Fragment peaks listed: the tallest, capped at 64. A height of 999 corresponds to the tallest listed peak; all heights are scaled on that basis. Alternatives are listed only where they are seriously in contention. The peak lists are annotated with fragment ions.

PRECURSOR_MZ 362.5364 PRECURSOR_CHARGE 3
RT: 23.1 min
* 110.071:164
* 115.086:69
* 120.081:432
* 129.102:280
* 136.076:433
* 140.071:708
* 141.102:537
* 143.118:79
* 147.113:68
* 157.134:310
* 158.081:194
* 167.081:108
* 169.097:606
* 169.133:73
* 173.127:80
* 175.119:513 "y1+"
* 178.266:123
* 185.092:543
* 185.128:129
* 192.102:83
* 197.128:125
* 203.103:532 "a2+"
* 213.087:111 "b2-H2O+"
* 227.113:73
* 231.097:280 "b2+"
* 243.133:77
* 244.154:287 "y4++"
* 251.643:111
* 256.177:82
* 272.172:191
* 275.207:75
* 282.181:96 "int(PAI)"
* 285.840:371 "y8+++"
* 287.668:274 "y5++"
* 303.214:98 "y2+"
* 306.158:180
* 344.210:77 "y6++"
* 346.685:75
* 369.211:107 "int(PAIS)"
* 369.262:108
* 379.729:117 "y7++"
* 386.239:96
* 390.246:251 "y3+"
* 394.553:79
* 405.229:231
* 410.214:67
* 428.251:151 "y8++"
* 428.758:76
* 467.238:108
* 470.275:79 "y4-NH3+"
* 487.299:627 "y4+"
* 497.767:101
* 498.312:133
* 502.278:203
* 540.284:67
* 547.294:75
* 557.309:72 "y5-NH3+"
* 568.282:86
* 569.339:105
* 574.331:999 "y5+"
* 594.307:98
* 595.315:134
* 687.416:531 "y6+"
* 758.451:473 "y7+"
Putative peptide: ETPAISPSKR (99%)
Modifications: none
Molecular formula: C46H80N14O16
Precursor error: -0.3 ppm
Matched intensity: 44%
Order not fixed by the main ion series: E1-T2

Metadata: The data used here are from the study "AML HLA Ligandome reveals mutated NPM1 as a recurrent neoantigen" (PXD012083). The sample is from Homo sapiens. Sample conditions: clinical group: acute myeloid leukemia; extract: HLA-bound peptides (immunoprecipitation). The peptides went into the measurement without being digested by a protease. Fragmentation technique: HCD.